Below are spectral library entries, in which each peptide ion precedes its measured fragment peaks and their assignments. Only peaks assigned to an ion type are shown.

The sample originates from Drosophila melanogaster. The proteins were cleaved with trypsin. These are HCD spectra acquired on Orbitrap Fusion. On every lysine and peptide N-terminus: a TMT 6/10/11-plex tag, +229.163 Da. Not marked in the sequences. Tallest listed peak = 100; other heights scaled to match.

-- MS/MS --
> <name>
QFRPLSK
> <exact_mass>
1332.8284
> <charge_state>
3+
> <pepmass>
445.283
        MZ  rel. int. Annotation
   120.081         24      imm F
   183.150         19 internal PL-CO
   211.145          6 internal PL
   230.171         96 cleaved tag
   330.235         19         a1
   331.203         29       b3++
   337.226          7       y4++
   358.229         84         b1
   371.217         13   b4-NH3++
   376.276         32         y1
   463.309        100         y2
   477.304          9         a2
   488.272          8     b2-NH3
   488.811          7       y6++
   505.299         36         b2
   576.394         31         y3
   644.374         49     b3-NH3
   673.447         68         y4
Conf.: 99%

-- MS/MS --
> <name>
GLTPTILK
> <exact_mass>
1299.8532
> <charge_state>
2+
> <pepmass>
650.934
        MZ  rel. int. Annotation
   199.108          5 internal TP
   230.170         75 cleaved tag
   259.197          7         a1
   287.192         39         b1
   294.182          5 internal LTP-H2O
   312.192          7 internal LTP
   372.281         39         a2
   376.276         61         y1
   400.276         64         b2
   473.329         26         a3
   483.314          7     b3-H2O
   489.361         47         y2
   501.324         84         b3
   602.445         19         y3
   641.930         12 prec-H2O++
   671.430          6         a5
   681.414          5     b5-H2O
   699.425         27         b5
   703.493         12         y4
   784.515         16         a6
   794.499          5     b6-H2O
   800.546        100         y5
   812.510         28         b6
   901.594         23         y6
   925.594         17         b7
  1014.679          5         y7
Conf.: 99%

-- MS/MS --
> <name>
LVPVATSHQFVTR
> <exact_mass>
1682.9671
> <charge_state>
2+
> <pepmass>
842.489
        MZ  rel. int. Annotation
   175.119          7         y1
   230.170         54 cleaved tag
   266.125          3 internal HQ
   315.259         39         a1
   343.254        100         b1
   414.327         19         a2
   442.322         57         b2
   522.303          4         y4
   581.842         11       b9++
   593.304          4 internal PVATSH
   638.443          5         b4
   650.362          4         y5
   655.377          4      b10++
   709.481          4         b5
   787.420          5         y6
   810.528          3         b6
   874.453          6         y7
   879.549          3     b7-H2O
   897.561          6         b7
   975.500          7         y8
  1046.537         10         y9
  1145.605          5        y10
  1224.648          4    y11-H2O
  1225.636          7    y11-NH3
  1242.658         83        y11
  1341.726         15        y12
Conf.: 99%

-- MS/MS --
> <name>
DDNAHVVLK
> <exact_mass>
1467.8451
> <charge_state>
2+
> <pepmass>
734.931
        MZ  rel. int. Annotation
   230.171         92 cleaved tag
   345.198         22         b1
   376.276         76         y1
   391.686         19       b5++
   441.220          8       b6++
   460.225         63         b2
   489.361         64         y2
   546.273          8         a3
   574.268         45         b3
   588.429         82         y3
   617.311         37         a4
   645.306         62         b4
   687.498         47         y4
   725.927         10 prec-H2O++
   726.421         14 prec-NH3++
   754.370         38         a5
   782.365        100         b5
   824.558         26         y5
   853.439         14         a6
   881.434         56         b6
   895.595          9         y6
   980.503         33         b7
  1009.639         10         y7
  1093.587         13         b8
Conf.: 99%

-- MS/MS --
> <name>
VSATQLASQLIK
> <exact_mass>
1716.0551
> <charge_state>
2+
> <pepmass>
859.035
        MZ  rel. int. Annotation
   230.170        100 cleaved tag
   301.244         31         a1
   329.239         39         b1
   376.276         91         y1
   416.271         28         b2
   459.313         10         a3
   487.308         25         b3
   489.360         61         y2
   588.356         24         b4
   602.445         23         y3
   688.420         11         a5
   698.405          9     b5-H2O
   716.415         53         b5
   730.504         12         y4
   817.536         29         y5
   829.500         36         b6
   850.031          8 prec-H2O++
   850.528         11 prec-NH3++
   888.572         27         y6
   900.536         27         b7
  1001.657         14         y7
  1097.617         10     b9-H2O
  1115.628         16         b9
  1228.712         13        b10
  1388.833         10        y11
Conf.: 99%